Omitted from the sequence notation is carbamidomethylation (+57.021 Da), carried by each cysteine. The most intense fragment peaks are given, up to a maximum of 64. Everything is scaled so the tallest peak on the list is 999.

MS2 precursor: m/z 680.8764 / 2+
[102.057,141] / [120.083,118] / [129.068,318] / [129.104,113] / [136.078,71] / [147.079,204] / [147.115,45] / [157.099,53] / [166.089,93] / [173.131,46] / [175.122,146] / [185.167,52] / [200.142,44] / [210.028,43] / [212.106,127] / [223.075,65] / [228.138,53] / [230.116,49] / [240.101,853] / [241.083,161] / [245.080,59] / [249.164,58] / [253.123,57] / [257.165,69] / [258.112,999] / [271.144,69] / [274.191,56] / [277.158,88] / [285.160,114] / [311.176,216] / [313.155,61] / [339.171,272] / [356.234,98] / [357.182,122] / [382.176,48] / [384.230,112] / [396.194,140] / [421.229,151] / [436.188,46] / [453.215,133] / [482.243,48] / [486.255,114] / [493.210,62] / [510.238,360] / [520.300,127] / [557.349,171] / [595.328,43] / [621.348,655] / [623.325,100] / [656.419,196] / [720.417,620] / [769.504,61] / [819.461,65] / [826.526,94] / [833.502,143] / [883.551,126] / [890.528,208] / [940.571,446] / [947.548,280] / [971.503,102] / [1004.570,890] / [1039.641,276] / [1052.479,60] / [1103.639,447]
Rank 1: EQVGGGLVTVM[Oxidation]VR (confidence 99%)
Theoretical neutral mass: 1359.7180 Da; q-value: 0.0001; Observed mass: 1359.738 Da; Order not shown by the fragments: E1-Q2
Labelled peaks:
[102.057,141] a1 / [120.083,118] none / [129.068,318] none / [129.104,113] internal VG-CO / [136.078,71] none / [147.079,204] none / [147.115,45] none / [157.099,53] internal VG / [166.089,93] none / [173.131,46] none / [175.122,146] y1 / [185.167,52] none / [200.142,44] internal QV-CO / [210.028,43] none / [212.106,127] none / [223.075,65] none / [228.138,53] internal QV / [230.116,49] a2 / [240.101,853] b2-H2O / [241.083,161] b2-NH3 / [245.080,59] none / [249.164,58] none / [253.123,57] none / [257.165,69] y2-NH3 / [258.112,999] b2 / [271.144,69] internal VGGG / [274.191,56] y2 / [277.158,88] none / [285.160,114] internal QVG / [311.176,216] none / [313.155,61] none / [339.171,272] b3-H2O / [356.234,98] none / [357.182,122] b3 / [382.176,48] none / [384.230,112] none / [396.194,140] b4-H2O / [421.229,151] y3 / [436.188,46] none / [453.215,133] b5-H2O / [482.243,48] none / [486.255,114] none / [493.210,62] none / [510.238,360] b6-H2O / [520.300,127] y4 / [557.349,171] y5-CH4SO / [595.328,43] none / [621.348,655] y5 / [623.325,100] b7-H2O / [656.419,196] y6-CH4SO / [720.417,620] y6 / [769.504,61] y7-CH4SO / [819.461,65] none / [826.526,94] y8-CH4SO / [833.502,143] y7 / [883.551,126] y9-CH4SO / [890.528,208] y8 / [940.571,446] y10-CH4SO / [947.548,280] y9 / [971.503,102] none / [1004.570,890] y10 / [1039.641,276] y11-CH4SO / [1052.479,60] none / [1103.639,447] y11

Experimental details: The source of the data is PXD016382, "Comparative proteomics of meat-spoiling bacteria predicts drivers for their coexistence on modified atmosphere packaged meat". Sample details: material: bacterial cells; medium: meat simulation medium; time: exponential growth phase. The peptides result from digestion with trypsin. Measured on Q Exactive HF-X (HCD).